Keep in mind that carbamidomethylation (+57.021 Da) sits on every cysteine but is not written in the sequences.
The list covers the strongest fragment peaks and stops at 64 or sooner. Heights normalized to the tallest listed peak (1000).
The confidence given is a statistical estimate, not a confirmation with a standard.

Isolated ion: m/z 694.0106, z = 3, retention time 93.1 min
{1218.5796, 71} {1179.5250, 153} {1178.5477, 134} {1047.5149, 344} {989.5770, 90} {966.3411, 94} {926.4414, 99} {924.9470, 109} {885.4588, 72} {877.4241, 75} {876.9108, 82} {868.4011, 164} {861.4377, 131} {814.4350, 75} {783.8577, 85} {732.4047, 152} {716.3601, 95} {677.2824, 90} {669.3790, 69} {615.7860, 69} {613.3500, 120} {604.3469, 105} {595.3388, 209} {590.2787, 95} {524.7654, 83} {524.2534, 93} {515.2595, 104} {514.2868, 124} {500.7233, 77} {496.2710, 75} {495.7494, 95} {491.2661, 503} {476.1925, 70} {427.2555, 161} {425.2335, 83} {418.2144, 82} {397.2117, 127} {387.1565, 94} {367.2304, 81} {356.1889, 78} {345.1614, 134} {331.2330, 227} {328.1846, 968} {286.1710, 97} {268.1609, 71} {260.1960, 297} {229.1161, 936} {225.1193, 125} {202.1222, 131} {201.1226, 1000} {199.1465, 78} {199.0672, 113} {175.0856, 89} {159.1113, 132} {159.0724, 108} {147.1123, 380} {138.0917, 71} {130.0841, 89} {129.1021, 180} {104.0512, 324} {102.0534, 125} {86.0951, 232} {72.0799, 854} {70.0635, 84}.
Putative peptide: DLVVSVMSAMGEEQICALK (99%)
Intensity explained: 73%
Bond coverage: 15 of 18
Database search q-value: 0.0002
Peak assignments: 147.1123 y1 | 260.1960 y2 | 331.2330 y3 | 491.2661 y4 | 604.3469 y5 | 732.4047 y6 | 861.4377 y7 | 495.7494 y8++ | 1047.5149 y9 | 524.2534 y9++ | 1178.5477 y10 | 783.8577 y14++ | 876.9108 y16++ | 926.4414 y17++ | 229.1161 b2 | 328.1846 b3 | 427.2555 b4 | 514.2868 b5 | 613.3500 b6 | 129.1021 y1-H2O | 130.0841 y1-NH3 | 515.2595 y9-H2O++ | 868.4011 y16-NH3++ | 496.2710 b5-H2O | 595.3388 b6-H2O | 201.1226 a2 | 72.0799 imm V | 86.0951 imm L/I | 102.0534 imm E | 104.0512 imm M

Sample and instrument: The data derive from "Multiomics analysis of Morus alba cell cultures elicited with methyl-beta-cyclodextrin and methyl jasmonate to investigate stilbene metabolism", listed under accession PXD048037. Material from Morus alba was analysed. Conditions of this sample: material: suspension culture cells; extract: total protein, phenol extraction, tryptic digest. Enzymatic digestion was performed using trypsin. MS/MS on 6550 iFunnel Q-TOF LC/MS, fragmentation by CID.